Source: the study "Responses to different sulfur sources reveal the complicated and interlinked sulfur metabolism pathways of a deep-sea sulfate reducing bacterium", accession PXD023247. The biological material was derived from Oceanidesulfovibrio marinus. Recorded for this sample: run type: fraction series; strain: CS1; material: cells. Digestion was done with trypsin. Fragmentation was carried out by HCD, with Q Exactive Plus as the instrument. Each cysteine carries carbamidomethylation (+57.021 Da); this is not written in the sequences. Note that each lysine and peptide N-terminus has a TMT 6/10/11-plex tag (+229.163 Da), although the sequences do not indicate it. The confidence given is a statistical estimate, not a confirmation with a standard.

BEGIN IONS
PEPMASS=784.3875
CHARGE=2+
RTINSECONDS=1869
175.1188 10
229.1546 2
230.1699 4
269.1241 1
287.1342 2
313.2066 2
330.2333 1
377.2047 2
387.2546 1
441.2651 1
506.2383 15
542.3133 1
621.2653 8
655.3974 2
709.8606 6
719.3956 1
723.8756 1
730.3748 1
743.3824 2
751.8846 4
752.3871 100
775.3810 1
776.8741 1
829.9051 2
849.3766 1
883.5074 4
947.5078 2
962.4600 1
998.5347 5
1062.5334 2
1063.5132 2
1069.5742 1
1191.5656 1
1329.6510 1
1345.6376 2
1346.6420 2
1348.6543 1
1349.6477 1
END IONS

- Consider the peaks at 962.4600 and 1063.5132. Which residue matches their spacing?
  Difference 101.0532, in line with threonine (T) (residue mass 101.0477).

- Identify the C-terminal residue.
  Arginine, i.e. R.

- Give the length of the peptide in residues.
  Its length is 11 residues.

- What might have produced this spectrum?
  M(ox)QTILDDAMER
Confidence: almost certain, 99%

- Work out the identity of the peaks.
  175.1188 → y1
230.1699 → intact tag
287.1342 → y2-NH3
377.2047 → b1
441.2651 → b2-CH4SO
506.2383 → y4
542.3133 → b3-CH4SO
621.2653 → y5
655.3974 → b4-CH4SO
719.3956 → b4
752.3871 → precursor-CH4SO^2+
775.3810 → precursor-H2O^2+
849.3766 → y7
883.5074 → b6-CH4SO
947.5078 → b6
962.4600 → y8
998.5347 → b7-CH4SO
1062.5334 → b7
1063.5132 → y9
1069.5742 → b8-CH4SO
1191.5656 → y10
1329.6510 → b10-CH4SO

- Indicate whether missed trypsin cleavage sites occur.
  No.

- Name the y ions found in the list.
  y1, y4, y5, y7, y8, y9 and y10.